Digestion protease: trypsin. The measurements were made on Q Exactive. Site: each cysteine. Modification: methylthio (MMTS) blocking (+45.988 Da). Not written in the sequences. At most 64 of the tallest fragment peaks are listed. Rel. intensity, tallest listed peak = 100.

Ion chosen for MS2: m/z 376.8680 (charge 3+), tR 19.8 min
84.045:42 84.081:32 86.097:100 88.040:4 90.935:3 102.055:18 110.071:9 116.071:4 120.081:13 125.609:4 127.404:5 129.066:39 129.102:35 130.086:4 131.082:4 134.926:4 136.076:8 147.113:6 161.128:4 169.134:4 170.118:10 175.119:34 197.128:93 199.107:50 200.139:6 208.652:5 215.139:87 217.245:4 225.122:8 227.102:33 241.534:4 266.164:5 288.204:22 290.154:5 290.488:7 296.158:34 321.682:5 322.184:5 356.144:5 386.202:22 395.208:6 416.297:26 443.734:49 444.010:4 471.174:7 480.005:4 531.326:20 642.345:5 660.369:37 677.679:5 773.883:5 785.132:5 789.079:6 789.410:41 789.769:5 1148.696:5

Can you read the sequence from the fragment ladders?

With a charge of 3+, the precursor at m/z 376.8680 amounts to 1127.582 Da as a neutral molecule.

From a start of water plus a proton (19.018), the y ions read from the C-terminal end:
y1 175.119: +156.101 = R
y2 288.204: +113.085 = L/I
y3 416.297: +128.093 = K
y4 531.326: +115.029 = D
y5 660.369: +129.043 = E
y6 789.410: +129.041 = E
Delta (MH+ - last y): 339.18 = an unread stretch

From these steps alone: [339.18]EEDKLR. Read L as L or I.

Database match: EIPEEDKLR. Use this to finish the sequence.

- EIP: calculated 339.179, observed 339.18
The peptide's calculated mass is 1127.582 Da.

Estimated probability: 0.99
Fragment assignments: 84.045 -> imm E-H2O; 84.081 -> imm K-NH3; 86.097 -> imm L/I; 88.040 -> imm D; 102.055 -> a1; 175.119 -> y1; 199.107 -> int(PE-CO); 200.139 -> y3-NH3++; 208.652 -> y3++; 215.139 -> a2; 225.122 -> b2-H2O; 227.102 -> int(PE); 266.164 -> y4++; 288.204 -> y2; 296.158 -> y7+++; 321.682 -> y5-H2O++; 356.144 -> int(PEE); 386.202 -> y6-H2O++; 395.208 -> y6++; 416.297 -> y3; 443.734 -> y7++; 471.174 -> int(PEED); 531.326 -> y4; 660.369 -> y5; 789.410 -> y6